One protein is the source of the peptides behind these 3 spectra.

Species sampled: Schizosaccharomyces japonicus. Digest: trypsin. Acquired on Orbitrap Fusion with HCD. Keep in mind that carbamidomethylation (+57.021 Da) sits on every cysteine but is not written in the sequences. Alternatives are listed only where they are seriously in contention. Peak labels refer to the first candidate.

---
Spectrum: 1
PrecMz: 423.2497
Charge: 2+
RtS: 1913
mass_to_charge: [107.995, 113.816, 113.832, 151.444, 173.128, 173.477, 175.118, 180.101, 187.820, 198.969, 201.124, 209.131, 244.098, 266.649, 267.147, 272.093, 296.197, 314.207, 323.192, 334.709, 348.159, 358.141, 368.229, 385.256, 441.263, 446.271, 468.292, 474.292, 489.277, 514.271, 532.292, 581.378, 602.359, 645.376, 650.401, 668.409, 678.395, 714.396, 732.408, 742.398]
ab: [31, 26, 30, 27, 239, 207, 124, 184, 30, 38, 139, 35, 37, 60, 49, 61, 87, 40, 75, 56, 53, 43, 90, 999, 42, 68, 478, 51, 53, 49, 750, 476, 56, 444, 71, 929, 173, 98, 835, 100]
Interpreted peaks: 173.13: a2 | 175.12: y1 | 201.12: b2 | 266.65: y4 2+ | 296.20: b3-H2O | 314.21: b3 | 323.19: y5 2+ | 348.16: int SIM(+15.99) | 368.23: y3-NH3 | 385.26: y3 | 468.29: y4-CH4SO | 532.29: y4 | 581.38: y5-CH4SO | 645.38: y5 | 668.41: y6-CH4SO | 714.40: y6-H2O | 732.41: y6
Possible peptides:
1) LSIM(+15.99)PIR, secure

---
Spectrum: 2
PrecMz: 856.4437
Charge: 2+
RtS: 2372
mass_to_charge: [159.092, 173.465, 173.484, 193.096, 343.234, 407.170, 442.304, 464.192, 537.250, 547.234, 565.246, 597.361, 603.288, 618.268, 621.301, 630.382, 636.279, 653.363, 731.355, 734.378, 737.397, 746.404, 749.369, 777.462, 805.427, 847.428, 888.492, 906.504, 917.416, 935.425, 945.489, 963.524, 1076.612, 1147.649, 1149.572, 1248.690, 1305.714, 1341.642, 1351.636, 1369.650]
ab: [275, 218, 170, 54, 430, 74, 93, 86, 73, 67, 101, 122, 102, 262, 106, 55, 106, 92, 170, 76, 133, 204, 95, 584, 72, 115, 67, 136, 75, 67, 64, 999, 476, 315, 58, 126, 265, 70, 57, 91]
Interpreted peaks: 159.09: imm. W | 193.10: a2 | 343.23: y3 | 407.17: b3 | 442.30: y4 | 464.19: b4 | 547.23: b5-H2O | 565.25: b5 | 618.27: b6-H2O | 636.28: b6 | 653.36: y13 2+ | 731.36: b7-H2O | 737.40: y14-H2O 2+ | 746.40: y14 2+ | 749.37: b7 | 777.46: y7 | 847.43: precursor-H2O 2+ | 888.49: y8-H2O | 906.50: y8 | 917.42: b9-H2O | 935.43: b9 | 963.52: y9 | 1076.61: y10 | 1147.65: y11 | 1248.69: y12 | 1305.71: y13 | 1351.64: b13-H2O | 1369.65: b13
Possible peptides:
1) GYWGTALGEPHTVPVK, secure

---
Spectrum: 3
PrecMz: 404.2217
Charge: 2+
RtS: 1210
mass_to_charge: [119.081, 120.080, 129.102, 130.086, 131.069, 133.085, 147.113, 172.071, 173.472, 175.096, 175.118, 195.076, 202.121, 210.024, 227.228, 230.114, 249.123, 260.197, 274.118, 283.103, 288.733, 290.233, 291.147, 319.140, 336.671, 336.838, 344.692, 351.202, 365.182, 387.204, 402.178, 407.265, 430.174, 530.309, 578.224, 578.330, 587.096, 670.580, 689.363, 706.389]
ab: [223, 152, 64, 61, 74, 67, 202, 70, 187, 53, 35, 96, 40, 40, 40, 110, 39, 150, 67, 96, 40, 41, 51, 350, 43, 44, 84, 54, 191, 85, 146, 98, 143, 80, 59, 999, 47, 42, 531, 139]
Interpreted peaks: 120.08: imm. F | 129.10: y1-H2O | 130.09: y1-NH3 | 147.11: y1 | 172.07: int GN | 202.12: a2 | 230.11: b2 | 260.20: y2 | 319.14: int GNF | 407.27: y3 | 578.33: y5 | 689.36: y6-NH3 | 706.39: y6
Possible peptides:
1) TQGNFLK, secure

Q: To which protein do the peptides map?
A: Small ribosomal subunit protein uS5 (rps2, B6K6X5).

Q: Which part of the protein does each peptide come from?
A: LSIMPIR (129-135), GYWGTALGEPHTVPVK (137-152), TQGNFLK (201-207).

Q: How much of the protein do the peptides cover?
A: Coverage 12% (30/249 residues).